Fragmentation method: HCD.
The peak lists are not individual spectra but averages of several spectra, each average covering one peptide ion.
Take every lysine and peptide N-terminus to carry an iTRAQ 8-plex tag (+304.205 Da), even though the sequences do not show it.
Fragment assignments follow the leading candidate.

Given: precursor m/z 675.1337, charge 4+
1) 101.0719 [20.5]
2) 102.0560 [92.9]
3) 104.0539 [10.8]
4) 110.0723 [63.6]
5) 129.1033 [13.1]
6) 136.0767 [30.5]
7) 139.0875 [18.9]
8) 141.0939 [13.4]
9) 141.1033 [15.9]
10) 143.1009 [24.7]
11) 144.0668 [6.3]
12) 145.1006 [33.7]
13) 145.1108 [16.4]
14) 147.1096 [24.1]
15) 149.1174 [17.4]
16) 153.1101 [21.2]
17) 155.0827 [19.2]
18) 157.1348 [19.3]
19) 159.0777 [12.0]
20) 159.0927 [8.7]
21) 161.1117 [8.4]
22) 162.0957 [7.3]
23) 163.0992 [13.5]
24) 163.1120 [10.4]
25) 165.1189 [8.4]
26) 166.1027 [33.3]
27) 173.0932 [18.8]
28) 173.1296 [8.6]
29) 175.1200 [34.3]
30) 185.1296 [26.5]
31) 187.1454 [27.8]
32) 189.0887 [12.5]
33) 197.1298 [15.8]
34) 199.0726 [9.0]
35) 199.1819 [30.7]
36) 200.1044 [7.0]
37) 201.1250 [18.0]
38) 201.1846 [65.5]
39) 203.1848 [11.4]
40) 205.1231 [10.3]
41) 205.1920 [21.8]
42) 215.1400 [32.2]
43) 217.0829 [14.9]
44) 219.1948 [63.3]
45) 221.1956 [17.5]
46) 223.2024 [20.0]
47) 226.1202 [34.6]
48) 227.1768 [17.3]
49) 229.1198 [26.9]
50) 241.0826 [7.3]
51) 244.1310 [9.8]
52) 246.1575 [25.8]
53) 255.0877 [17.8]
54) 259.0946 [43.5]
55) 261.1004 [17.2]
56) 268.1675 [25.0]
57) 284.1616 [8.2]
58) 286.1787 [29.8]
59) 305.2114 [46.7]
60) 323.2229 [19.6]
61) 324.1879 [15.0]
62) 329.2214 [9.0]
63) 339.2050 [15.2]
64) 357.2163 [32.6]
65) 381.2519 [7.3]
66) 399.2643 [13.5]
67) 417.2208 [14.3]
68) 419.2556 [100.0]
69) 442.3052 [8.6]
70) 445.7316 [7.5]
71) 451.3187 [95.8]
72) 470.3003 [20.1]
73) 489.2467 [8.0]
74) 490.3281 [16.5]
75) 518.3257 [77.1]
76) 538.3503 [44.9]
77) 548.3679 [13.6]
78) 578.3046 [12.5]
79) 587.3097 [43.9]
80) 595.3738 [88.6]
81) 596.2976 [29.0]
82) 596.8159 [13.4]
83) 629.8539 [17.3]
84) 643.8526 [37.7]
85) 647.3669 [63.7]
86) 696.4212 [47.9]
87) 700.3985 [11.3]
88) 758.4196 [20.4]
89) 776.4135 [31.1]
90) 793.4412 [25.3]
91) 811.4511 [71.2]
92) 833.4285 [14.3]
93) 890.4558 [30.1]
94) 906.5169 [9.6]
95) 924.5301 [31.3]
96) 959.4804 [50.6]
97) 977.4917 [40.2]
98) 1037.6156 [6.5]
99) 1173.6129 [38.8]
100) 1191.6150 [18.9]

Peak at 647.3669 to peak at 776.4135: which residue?
The gap comes to 129.0466. The residue that fits is glutamate (E), residue mass 129.0426.

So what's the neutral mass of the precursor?
A neutral mass of 2696.506 Da follows from (m/z − 1.00728) × 4.

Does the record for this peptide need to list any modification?
None.

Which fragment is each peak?
102.06 immonium E
226.12 ATA-H2O internal
244.13 ATA internal
268.17 IAT-H2O internal
286.18 IAT internal
305.21 cleaved tag
357.22 IATA internal
399.26 TIIA internal
419.26 b1
451.32 y1
490.33 a2
518.33 b2
538.35 y2
595.37 y3
647.37 b3
696.42 y4
776.41 b4
793.44 y5-H2O
811.45 y5
833.43 b5
890.46 b6
906.52 y6-H2O
924.53 y6
959.48 b7-H2O
977.49 b7
1037.62 y7
1173.61 b9-H2O
1191.62 b9

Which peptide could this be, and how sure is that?
NVEEGGSLTIIATALIDTGSK, very high, 99%

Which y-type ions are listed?
y1, y2, y3, y4, y5, y6 and y7.